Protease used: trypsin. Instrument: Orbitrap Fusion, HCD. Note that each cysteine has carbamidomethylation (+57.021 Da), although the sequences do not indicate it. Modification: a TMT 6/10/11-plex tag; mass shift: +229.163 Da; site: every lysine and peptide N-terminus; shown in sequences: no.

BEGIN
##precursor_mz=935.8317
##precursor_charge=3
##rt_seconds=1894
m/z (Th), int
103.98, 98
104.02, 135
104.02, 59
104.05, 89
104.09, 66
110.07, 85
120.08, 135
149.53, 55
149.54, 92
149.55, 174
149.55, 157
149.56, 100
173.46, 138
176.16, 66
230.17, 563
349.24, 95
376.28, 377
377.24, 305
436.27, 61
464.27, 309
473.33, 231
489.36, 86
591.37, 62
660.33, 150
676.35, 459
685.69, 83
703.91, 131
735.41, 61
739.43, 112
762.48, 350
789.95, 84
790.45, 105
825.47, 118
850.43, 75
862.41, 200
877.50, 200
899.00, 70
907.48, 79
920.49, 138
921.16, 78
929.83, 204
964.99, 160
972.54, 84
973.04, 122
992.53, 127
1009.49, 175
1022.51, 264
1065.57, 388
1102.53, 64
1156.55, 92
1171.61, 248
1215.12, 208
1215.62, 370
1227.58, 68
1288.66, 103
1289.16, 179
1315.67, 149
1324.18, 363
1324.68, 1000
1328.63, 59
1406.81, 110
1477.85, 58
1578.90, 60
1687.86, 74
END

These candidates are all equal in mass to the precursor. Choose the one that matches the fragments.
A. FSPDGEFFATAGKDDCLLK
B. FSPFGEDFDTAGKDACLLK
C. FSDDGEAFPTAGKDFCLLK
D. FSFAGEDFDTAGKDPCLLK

The peptide is FSPDGEFFATAGKDDCLLK (A).

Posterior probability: 99%
Fragment ions: 120.08 = imm. F | 230.17 = intact tag | 349.24 = a1 | 376.28 = y1 | 377.24 = b1 | 436.27 = a2 | 464.27 = b2 | 489.36 = y2 | 676.35 = b4 | 703.91 = y8++ | 739.43 = y9++ | 762.48 = y4 | 789.95 = y10++ | 790.45 = y10++ isotope | 825.47 = y11++ | 862.41 = b6 | 877.50 = y5 | 899.00 = y12++ | 907.48 = b13++ | 929.83 = precursor-H2O+++ | 964.99 = b14++ | 972.54 = y13++ | 973.04 = y13++ isotope | 992.53 = y6 | 1009.49 = b7 | 1022.51 = b15++ | 1065.57 = y15++ | 1102.53 = b16++ | 1156.55 = b8 | 1171.61 = y17++ | 1215.12 = y18++ | 1215.62 = y18++ isotope | 1227.58 = b9 | 1328.63 = b10 | 1406.81 = y8 | 1477.85 = y9 | 1578.90 = y10